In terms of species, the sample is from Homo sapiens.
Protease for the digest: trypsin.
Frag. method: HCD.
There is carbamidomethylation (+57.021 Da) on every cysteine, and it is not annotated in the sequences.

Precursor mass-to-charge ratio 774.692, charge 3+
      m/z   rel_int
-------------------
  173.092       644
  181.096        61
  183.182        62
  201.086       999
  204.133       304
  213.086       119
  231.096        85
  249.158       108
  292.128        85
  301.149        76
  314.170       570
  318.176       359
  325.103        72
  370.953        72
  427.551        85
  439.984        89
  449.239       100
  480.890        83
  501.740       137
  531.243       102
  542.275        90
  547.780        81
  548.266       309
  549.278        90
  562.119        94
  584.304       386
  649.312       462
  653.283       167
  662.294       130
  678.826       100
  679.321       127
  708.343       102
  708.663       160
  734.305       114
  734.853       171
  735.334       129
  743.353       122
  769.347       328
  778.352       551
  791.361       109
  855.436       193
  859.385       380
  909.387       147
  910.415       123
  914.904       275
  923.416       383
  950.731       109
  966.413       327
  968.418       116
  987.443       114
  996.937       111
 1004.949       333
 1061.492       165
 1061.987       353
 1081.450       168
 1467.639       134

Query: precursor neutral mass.
M = (m/z − 1.00728) × 3 = 2321.054 Da.

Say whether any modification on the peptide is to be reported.
Yes. On the peptide: deamidation on N11.

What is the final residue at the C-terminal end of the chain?
K, that is, lysine.

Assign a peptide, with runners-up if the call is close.
AELYQHLKEEN[+0.9840]GMETTENGK
Certainty: firm

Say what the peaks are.
173.092 a2 | 201.086 b2 | 204.133 y2 | 213.086 ET-18 internal | 231.096 ET internal | 292.128 YQ internal | 301.149 y3-17 | 314.170 b3 | 318.176 y3 | 531.243 y5-17 | 542.275 LYQH internal | 547.780 b9-18^2+ | 548.266 y5 | 649.312 y6 | 678.826 b11^2+ | 734.305 y13^2+ | 778.352 y7 | 855.436 b7 | 859.385 y15^2+ | 909.387 y8 | 914.904 y16-17^2+ | 923.416 y16^2+ | 966.413 y9 | 1004.949 y17^2+ | 1061.492 y18^2+ | 1061.987 y18^2+ 13C | 1081.450 y10 | 1467.639 y13

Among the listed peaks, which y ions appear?
y2, y3, y5, y6, y7, y8, y9, y10, y13, y15, y16, y17 and y18.